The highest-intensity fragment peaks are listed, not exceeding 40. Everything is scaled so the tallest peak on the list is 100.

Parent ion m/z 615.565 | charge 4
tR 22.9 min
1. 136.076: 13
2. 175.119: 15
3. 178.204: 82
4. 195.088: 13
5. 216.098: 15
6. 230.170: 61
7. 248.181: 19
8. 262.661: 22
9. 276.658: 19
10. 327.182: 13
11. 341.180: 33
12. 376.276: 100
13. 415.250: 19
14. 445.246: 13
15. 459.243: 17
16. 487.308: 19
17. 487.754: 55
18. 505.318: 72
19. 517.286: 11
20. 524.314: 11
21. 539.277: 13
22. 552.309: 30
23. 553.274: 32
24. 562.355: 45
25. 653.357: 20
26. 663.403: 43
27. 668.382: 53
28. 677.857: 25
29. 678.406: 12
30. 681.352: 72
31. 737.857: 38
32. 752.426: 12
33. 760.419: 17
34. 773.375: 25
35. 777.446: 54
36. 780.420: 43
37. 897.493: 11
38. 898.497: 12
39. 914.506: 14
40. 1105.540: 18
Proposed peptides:
1. [TMT6plex]-GQHEVHGMPSANAHNTWK[TMT6plex] (99%)
PTMs: a TMT 6/10/11-plex tag on the N-terminus and a TMT 6/10/11-plex tag on K18
Elemental formula: C101[13C]8H165N31[15N]2O30S
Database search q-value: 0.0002
Source protein: Stromal cell-derived factor 2-like protein 1 (Sdf2l1, Q9ESP1)
Taxon: Mus musculus
Order taken from the database: G1-Q2, P9-N12
Ion assignments:
  195.088 internal HG
  216.098 internal NT
  230.170 cleaved tag
  276.658 b3^2
  341.180 b4^2
  376.276 y1
  415.250 b2
  459.243 b6^2
  487.754 b7^2
  524.314 a3
  552.309 b3
  553.274 b8^2
  562.355 y2
  653.357 a4
  663.403 y3
  677.857 y10^2
  681.352 b4
  737.857 b12^2
  752.426 a5
  760.419 y4-17
  773.375 b13^2
  777.446 y4
  780.420 b5
  914.506 y5
  1105.540 b8

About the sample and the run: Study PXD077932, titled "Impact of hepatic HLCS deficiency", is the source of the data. Source species: Mus musculus. Sample conditions: run type: fraction series; material: liver; genotype: Hlcs floxed; time: 24 h fasted; tmt mix: eGFP-injected control and iCre-injected Hlcs liver knockout; fraction: 2. The digest was prepared with trypsin. Instrument: Orbitrap Fusion Lumos; fragmentation: HCD.